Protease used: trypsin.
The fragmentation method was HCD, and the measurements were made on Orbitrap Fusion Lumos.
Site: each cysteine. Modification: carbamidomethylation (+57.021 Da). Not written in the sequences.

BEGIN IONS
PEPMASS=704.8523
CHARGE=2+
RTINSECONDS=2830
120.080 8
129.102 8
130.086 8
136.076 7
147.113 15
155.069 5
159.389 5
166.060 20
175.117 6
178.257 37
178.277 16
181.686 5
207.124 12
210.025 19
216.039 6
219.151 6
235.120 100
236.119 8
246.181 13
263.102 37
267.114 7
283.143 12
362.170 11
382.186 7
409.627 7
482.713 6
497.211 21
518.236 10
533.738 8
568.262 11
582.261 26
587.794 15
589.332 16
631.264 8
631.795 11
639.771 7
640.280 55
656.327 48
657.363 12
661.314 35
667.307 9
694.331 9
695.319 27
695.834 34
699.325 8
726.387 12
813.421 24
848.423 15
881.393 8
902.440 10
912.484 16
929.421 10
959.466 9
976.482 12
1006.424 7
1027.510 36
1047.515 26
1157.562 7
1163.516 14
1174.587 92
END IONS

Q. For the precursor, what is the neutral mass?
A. 1407.690 Da. Working: subtract the proton mass 1.00728 from the m/z, then multiply by 2.

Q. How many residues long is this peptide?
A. 13 residues in total.

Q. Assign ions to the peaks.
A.
mz,ion
147.113,y1
246.181,y2
589.332,y6
726.387,y7
813.421,y8
912.484,y9
1027.510,y10
1174.587,y11
587.794,y11++
656.327,y12++
235.120,b2
382.186,b3
497.211,b4
482.713,b9++
518.236,b10++
1163.516,b11
582.261,b11++
631.795,b12++
129.102,y1-H2O
130.086,y1-NH3
1157.562,y11-NH3
207.124,a2
695.834,parent-H2O++
263.102,int. FD
362.170,int. FDV
120.080,Imm-F

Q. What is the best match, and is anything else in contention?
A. PHFDVSHGSAQVK
Confidence: very high, 99%

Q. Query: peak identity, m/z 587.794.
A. m/z 587.794 represents y11++, namely the last 11 residues (FDVSHGSAQVK), charge 2+.

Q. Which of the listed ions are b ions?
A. b2, b3, b4, b9, b10, b11 and b12.

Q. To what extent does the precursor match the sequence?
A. The calculated value is m/z 704.8520, and the resulting error is +0.4 ppm.

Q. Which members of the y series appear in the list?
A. y1, y2, y6, y7, y8, y9, y10, y11 and y12.